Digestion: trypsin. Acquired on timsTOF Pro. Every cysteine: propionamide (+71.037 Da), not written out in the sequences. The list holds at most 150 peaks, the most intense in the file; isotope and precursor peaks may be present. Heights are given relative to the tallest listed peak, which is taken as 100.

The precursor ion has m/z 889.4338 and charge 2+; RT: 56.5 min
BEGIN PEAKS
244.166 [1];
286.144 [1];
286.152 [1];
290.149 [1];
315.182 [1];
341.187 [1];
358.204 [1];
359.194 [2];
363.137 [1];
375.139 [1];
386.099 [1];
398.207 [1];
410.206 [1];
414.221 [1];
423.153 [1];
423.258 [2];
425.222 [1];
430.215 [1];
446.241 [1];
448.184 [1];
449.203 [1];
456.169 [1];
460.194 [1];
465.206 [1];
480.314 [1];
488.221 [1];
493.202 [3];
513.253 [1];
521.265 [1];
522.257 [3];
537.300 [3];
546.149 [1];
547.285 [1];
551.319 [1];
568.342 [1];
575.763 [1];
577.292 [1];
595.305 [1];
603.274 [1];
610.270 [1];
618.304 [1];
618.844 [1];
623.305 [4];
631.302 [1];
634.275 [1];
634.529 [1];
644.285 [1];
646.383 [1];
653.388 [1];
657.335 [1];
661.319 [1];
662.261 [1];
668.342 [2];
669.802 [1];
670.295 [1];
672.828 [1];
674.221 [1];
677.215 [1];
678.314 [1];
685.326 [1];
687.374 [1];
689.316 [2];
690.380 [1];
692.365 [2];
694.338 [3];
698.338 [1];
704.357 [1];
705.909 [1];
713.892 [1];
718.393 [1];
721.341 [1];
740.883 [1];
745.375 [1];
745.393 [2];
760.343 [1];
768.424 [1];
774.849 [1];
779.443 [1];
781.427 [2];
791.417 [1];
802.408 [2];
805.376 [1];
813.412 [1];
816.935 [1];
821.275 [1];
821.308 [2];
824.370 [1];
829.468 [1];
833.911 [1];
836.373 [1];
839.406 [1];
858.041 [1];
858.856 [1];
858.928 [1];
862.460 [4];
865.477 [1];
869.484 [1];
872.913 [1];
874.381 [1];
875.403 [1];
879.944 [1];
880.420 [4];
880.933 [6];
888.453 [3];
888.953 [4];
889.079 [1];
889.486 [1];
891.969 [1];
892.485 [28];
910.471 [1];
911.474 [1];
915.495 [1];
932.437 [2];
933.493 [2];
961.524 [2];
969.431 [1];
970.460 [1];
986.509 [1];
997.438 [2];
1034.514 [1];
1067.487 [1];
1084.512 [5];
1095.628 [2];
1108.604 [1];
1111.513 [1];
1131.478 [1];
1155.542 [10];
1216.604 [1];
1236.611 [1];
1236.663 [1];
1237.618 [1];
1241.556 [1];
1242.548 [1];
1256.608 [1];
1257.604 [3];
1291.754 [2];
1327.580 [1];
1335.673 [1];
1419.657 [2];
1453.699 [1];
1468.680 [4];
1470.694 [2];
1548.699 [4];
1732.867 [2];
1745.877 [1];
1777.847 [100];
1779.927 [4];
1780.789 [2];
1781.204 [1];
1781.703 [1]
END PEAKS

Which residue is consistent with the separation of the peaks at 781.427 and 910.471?
Delta = 129.044; match: glutamate (E) (residue mass 129.043).

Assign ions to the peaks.
423.258  y3 +IYK
537.300  y4 +N
668.342  y5 +M
781.427  y6 +L
910.471  y7 +E
1084.512  y8 +C
1155.542  y9 +A
1256.608  y10 +T
1419.657  y11 +Y
1548.699  y12 +E
774.849  y12^2
359.194  b3 +TKE
522.257  b4 +Y
623.305  b5 +T
694.338  b6 +A
997.438  b8 +CE
1241.556  b10 +LM
678.314  b11^2 +N
1468.680  b12 +I
1067.487  y8-NH3
341.187  b3-H2O
595.305  a5
969.431  a8
880.420  precursor-H2O^2
880.933  precursor-NH3^2
1777.847  precursor
911.474  y7 13C

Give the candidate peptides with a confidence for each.
TKEYTACELMNIYK (0.99)